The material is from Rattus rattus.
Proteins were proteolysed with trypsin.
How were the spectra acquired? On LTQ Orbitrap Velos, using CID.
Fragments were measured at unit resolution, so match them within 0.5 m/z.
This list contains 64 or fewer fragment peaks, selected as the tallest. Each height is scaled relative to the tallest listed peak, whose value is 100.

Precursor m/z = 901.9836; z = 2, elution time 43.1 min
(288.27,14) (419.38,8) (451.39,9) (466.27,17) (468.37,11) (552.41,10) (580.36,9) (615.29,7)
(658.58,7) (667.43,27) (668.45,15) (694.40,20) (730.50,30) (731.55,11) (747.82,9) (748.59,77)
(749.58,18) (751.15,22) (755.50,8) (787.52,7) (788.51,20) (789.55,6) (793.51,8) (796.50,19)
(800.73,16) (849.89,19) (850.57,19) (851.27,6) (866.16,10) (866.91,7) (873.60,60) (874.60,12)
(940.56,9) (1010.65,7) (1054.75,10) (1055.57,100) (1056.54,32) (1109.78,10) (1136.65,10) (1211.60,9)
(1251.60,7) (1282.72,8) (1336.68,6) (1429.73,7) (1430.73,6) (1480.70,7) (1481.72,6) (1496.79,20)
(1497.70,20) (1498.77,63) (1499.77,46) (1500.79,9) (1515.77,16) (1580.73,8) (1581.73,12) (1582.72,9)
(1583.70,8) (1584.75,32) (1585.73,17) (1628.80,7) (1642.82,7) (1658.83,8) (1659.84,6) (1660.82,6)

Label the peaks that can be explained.
y1 = 451.39; y2 = 552.41; y4 = 748.59; y6 = 1010.65; y7 = 1109.78; b1 = 419.38; b3 = 694.40; b4 = 793.51; b5 = 940.56; b6 = 1055.57; b8 = 1251.60; y4-18 = 730.50; y4 13C = 749.58; b6 13C = 1056.54

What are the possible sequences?
[iTRAQ8plex]-NC[Carbamidomethyl]DVFDPVTK[iTRAQ8plex]
Certainty: 0.99
Alternative assignments: none